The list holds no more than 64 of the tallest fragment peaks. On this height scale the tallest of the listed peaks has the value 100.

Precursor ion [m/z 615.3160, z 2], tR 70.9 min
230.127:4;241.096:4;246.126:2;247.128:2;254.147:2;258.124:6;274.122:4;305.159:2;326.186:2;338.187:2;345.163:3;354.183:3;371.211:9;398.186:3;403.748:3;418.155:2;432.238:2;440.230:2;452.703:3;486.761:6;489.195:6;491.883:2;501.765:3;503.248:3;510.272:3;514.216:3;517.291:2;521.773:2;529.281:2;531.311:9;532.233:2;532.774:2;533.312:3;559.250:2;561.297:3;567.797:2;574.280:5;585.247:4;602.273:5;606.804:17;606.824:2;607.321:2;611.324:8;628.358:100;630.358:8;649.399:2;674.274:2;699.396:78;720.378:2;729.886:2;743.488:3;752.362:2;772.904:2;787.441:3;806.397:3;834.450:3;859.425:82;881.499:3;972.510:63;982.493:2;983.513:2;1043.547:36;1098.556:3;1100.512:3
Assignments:
628.358	y(5)
699.396	y(6) +A
859.425	y(7) +C(cam)
972.510	y(8) +L
486.761	y(8)²⁺
1043.547	y(9) +A
258.124	b(2) +WA
371.211	b(3) +L
602.273	b(5) +C(cam)A
230.127	a(2)
574.280	a(5)
606.804	p-NH3²⁺
246.126	int LC(cam)-CO
274.122	int LC(cam)
Candidate peptides:
#1 WALC(cam)APGWLR (low)
#2 WALC(cam)APGWIR (low)
The sequence fits with Ile and with Leu.

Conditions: Source organism: Adineta vaga. Recorded for this sample: material: whole animal soluble protein extract. Peptides were produced with trypsin as the protease. Analysis was carried out on timsTOF Pro.